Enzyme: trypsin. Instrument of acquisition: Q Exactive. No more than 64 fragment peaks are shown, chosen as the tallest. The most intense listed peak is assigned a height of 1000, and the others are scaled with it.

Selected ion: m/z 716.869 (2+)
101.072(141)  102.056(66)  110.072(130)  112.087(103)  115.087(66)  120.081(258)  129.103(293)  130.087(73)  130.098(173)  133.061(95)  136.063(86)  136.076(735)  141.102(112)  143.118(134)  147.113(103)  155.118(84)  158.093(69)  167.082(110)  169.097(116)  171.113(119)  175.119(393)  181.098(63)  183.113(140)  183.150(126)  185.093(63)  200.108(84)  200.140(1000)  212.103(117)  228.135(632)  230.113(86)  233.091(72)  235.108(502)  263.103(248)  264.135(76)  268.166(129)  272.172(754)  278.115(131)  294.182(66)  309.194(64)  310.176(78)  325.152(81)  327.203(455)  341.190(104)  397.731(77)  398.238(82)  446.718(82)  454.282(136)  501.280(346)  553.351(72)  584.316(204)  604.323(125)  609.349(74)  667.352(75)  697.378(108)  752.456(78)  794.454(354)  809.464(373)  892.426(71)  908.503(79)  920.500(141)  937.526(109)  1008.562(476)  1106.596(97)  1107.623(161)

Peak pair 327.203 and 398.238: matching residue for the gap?
Gap: 71.035 | Match: alanine (A) | Residue mass: 71.037

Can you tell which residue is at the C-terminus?
The residue is arginine (R).

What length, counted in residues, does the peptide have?
The peptide is 13 residues long.

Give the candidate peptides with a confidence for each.
#1 NLVAQGAQVLS[+79.9663]PR	0.99

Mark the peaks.
y_1 at 175.119 | y_2 at 272.172 | b_2 at 228.135 | b_3 at 327.203 | b_4 at 398.238 | y_1-NH3 at 158.093 | y_3-H3PO4 at 341.190 | y_4-H3PO4 at 454.282 | y_5-H3PO4 at 553.351 | y_8-H3PO4 at 809.464 | y_9-H3PO4 at 937.526 | y_10-H3PO4 at 1008.562 | y_11-H3PO4 at 1107.623 | b_3-H2O at 309.194 | b_3-NH3 at 310.176 | a_2 at 200.140 | internal VA-CO at 143.118 | internal VA at 171.113 | immonium Q at 101.072 | immonium R-NH3 at 112.087

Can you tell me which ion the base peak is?
m/z 200.140 is labelled a_2, which refers to the first 2 residues (NL), charge 1+, minus CO.

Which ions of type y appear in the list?
y1 and y2.

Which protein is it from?
Uncharacterized protein (NCU01597, Q1K563), residues 1107 to 1119.